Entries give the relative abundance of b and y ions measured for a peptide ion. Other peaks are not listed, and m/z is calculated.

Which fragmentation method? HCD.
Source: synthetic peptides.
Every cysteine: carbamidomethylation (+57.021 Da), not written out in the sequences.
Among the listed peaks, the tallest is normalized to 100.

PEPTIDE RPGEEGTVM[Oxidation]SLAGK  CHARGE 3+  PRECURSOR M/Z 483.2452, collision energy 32
138.089   3 y3^2
147.113   21 y1
204.134   35 y2
254.161   16 b2
275.171   50 y3
285.138   3 b5^2
311.183   6 b3
311.665   6 y6^2
313.648   5 b6^2
361.199   10 y7^2
364.172   10 b7^2
388.255   18 y4
411.723   2 y8^2
413.706   3 b8^2
440.225   32 b4
440.234   32 y9^2
475.287   68 y5
487.224   4 b9^2
530.740   2 b10^2
569.268   30 b5
569.276   30 y11^2
622.323   100 y6
626.289   48 b6
721.391   19 y7
727.337   71 b7
822.439   3 y8
826.405   20 b8
879.460   3 y9
1060.473   1 b10

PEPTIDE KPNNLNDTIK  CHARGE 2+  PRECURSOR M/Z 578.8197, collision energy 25
147.113   59 y1
226.155   17 b2
260.197   16 y2
340.198   3 b3
361.245   47 y3
398.701   3 b7^2
449.225   14 b8^2
454.241   2 b4
476.271   3 y4
505.767   3 b9^2
514.772   100 y9^2
567.325   6 b5
590.314   11 y5
681.368   3 b6
703.398   7 y6
796.395   45 b7
817.441   10 y7
897.442   34 b8
931.484   29 y8
1010.527   59 b9
1028.537   82 y9

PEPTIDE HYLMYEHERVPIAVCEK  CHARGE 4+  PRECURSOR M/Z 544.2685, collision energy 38
147.113   100 y1
273.131   63 b4^2
276.155   24 y2
301.130   87 b2
414.214   52 b3
420.526   48 b9^3
436.186   83 y3
446.571   8 y11^3
453.549   15 b10^3
485.899   15 b11^3
535.254   23 y4
545.254   41 b4
547.273   6 b13^3
600.824   6 y10^2
606.292   49 y5
630.285   50 b9^2
669.353   18 y11^2
679.819   34 b10^2
708.317   22 b5
719.376   12 y6
728.346   7 b11^2
784.888   8 b12^2
815.406   6 y13^2
816.428   59 y7
820.406   23 b13^2
837.360   8 b6
880.927   7 y14^2

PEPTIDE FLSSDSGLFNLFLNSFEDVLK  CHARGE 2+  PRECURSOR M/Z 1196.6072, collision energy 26
147.113   8 y1
260.197   28 y2
261.160   20 b2
359.265   6 y3
474.292   19 y4
550.251   23 b5
603.335   13 y5
637.283   7 b6
694.304   8 b7
750.403   7 y6
807.388   30 b8
837.435   38 y7
951.478   64 y8
954.457   22 b9
1064.562   68 y9
1066.531   21 y19^2
1068.500   19 b10
1181.584   29 b11
1211.631   100 y10
1324.715   40 y11
1328.652   16 b12
1438.758   44 y12
1441.736   7 b13
1585.826   37 y13

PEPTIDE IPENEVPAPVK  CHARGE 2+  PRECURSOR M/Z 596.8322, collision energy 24
147.113   5 y1
211.144   5 b2
340.187   2 b3
343.234   5 y3
454.230   1 b4
491.764   1 y9^2
511.324   12 y5
540.290   100 y10^2
583.272   3 b5
610.392   4 y6
682.341   5 b6
739.435   2 y7
850.430   4 b8
853.478   5 y8
982.520   8 y9
1046.552   2 b10
1079.573   5 y10

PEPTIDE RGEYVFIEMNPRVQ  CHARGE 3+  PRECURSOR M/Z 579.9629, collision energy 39
147.076   22 y1
343.172   10 b3
506.236   16 b4
605.304   54 b5
752.373   100 b6
865.457   28 b7
994.499   23 b8

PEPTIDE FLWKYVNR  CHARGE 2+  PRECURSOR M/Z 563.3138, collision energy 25
175.119   2 y1
261.160   28 b2
289.162   6 y2
340.198   4 y5^2
388.230   12 y3
433.238   100 y6^2
447.239   14 b3
489.780   23 y7^2
551.294   69 y4
575.334   5 b4
679.389   46 y5
738.397   5 b5
837.466   2 b6
865.468   53 y6
978.552   2 y7